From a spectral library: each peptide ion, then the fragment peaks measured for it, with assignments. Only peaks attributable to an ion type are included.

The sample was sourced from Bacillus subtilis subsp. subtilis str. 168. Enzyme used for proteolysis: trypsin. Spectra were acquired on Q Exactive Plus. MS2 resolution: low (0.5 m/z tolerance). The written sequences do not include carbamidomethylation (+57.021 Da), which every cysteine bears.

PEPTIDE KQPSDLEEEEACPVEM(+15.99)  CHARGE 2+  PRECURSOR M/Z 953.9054
  mz 295.0 abund 14 (y(2)+)
  mz 326.2 abund 10 (a(3)+)
  mz 491.3 abund 100 (y(4)+)
  mz 492.2 abund 8 (y(4)+ isotope)
  mz 651.4 abund 35 (y(5)+ or b(6)-H2O+)
  mz 669.5 abund 16 (b(6)+)
  mz 722.3 abund 7 (y(6)+)
  mz 780.6 abund 9 (b(7)-H2O+)
  mz 798.3 abund 13 (b(7)+)
  mz 833.4 abund 11 (y(7)-H2O+)
  mz 927.5 abund 10 (b(8)+)
  mz 1056.4 abund 31 (b(9)+)
  mz 1109.4 abund 26 (y(9)+)
  mz 1185.5 abund 20 (b(10)+)
  mz 1186.4 abund 13 (b(10)+ isotope)
  mz 1239.6 abund 18 (b(11)-NH3+)
  mz 1240.6 abund 7 (b(11)-NH3+ isotope)
  mz 1256.8 abund 49 (b(11)+)
  mz 1399.7 abund 23 (b(12)-NH3+)
  mz 1416.7 abund 68 (b(12)+)
  mz 1612.9 abund 7 (b(14)+)
Estimated probability: 0.99